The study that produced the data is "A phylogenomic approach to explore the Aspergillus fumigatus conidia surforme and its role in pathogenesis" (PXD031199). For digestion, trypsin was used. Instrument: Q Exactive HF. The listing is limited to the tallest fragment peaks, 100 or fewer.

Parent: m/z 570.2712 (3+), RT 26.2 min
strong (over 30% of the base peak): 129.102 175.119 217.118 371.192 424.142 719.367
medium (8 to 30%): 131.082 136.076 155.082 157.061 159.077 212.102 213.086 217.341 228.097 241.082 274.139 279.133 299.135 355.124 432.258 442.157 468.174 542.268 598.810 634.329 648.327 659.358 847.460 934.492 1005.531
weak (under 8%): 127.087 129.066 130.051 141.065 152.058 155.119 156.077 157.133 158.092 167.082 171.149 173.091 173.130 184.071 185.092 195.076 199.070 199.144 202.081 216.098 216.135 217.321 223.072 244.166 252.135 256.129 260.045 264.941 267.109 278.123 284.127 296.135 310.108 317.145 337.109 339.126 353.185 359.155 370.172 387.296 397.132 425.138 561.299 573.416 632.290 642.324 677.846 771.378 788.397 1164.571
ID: [-17.0265]-QENSAISAHEAAGRER (confident, 99%)
Modified residues: cyclisation to pyroglutamate on the N-terminus | Mass error: -0.4 ppm | Cleavages seen: 8 of 15 | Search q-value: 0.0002 | Measured neutral mass: 1707.792 Da | Order not fixed by the main ion series: Q1-E2, S7-H9, A11-E15
Explained peaks:
* 175.119 = y1
* 659.358 = y6
* 788.397 = y7
* 542.268 = y10 2+
* 598.810 = y11 2+
* 634.329 = y12 2+
* 677.846 = y13 2+
* 241.082 = b2
* 355.124 = b3
* 442.157 = b4
* 158.092 = y1-NH3
* 771.378 = y7-NH3
* 223.072 = b2-H2O
* 424.142 = b4-H2O
* 213.086 = a2
* 278.123 = int SAH-H2O
* 296.135 = int SAH
Another precursor seems to contribute: ASQTASSAASKASEGLSR, charge 3, m/z 570.29; its peaks: b2 159.077, y4 432.258, y5 561.299, y6 648.327, y7 719.367, y8 847.460, y9 934.492, y10 1005.531